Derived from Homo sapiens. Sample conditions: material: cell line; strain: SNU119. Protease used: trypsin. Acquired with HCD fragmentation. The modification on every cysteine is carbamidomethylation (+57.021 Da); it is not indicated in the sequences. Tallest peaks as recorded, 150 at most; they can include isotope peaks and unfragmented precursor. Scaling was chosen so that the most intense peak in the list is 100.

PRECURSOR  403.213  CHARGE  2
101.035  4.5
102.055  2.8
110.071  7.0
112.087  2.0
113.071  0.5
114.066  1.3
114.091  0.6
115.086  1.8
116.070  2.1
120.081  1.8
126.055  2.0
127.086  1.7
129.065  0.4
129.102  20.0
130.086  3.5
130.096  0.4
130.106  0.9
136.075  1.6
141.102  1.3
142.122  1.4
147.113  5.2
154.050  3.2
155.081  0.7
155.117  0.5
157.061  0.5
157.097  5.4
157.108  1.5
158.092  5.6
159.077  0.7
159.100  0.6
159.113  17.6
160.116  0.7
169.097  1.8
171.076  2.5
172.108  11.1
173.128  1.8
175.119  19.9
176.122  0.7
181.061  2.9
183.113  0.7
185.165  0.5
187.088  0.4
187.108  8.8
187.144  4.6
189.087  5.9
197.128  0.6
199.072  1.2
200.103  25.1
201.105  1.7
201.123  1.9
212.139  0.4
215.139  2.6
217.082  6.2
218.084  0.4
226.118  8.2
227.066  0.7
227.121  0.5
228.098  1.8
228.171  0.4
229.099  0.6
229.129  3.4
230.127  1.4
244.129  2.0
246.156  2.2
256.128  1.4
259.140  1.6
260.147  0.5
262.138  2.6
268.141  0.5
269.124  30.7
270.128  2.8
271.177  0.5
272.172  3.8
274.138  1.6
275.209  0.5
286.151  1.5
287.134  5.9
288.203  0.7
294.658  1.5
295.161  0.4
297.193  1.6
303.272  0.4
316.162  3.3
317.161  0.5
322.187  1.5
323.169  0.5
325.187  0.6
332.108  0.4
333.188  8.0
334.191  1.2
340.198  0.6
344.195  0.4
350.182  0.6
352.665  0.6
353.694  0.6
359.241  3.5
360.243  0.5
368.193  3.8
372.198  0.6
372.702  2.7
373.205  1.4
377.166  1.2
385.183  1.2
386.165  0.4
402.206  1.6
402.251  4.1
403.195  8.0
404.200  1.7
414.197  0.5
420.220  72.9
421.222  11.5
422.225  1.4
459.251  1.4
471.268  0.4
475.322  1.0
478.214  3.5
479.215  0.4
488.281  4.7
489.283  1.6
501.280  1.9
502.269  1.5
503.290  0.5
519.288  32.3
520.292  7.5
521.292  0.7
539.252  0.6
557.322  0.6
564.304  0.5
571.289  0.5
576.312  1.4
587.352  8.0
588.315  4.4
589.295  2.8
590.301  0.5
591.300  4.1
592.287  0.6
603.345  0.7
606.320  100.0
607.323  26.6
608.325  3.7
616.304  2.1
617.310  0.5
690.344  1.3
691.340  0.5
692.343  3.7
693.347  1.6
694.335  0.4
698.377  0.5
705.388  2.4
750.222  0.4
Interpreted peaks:
101.035 → b1
112.087 → Imm-R-NH3
157.108 → y1-H2O
158.092 → y1-NH3
159.077 → internal-SA
159.113 → internal-VS-CO
160.116 → internal-VS-CO isotope
169.097 → internal-VS-H2O
172.108 → a2
175.119 → y1
176.122 → y1 isotope
187.108 → internal-VS
200.103 → b2
201.105 → b2 isotope
229.129 → y2-NH3
246.156 → y2
256.128 → internal-SVS-H2O
259.140 → a3
260.147 → y5^2
269.124 → b3-H2O
270.128 → b3-H2O isotope
274.138 → internal-SVS
287.134 → b3
294.658 → y6-H2O^2
295.161 → y6-H2O^2 isotope
316.162 → y3-NH3
333.188 → y3
334.191 → y3 isotope
344.195 → y7-H2O^2
368.193 → b4-H2O
373.205 → internal-VSVS
402.206 → y4-H2O
420.220 → y4
421.222 → y4 isotope
422.225 → y4 2nd isotope
501.280 → y5-H2O
519.288 → y5
520.292 → y5 isotope
521.292 → y5 2nd isotope
588.315 → y6-H2O
589.295 → y6-NH3
590.301 → y6-NH3 isotope
606.320 → y6
607.323 → y6 isotope
608.325 → y6 2nd isotope
705.388 → y7
Putative peptide: [Carbamyl]-GVSVSSAR - near certain, 99%
Mods: carbamylation on the N-terminus
Chemical formula: C31H56N12O13
Intensity explained: 69%
Bond coverage: 7 of 7
Source protein: Keratin, type I cytoskeletal 19 (KRT19, P08727)
Residues: 44-51
Organism: Homo sapiens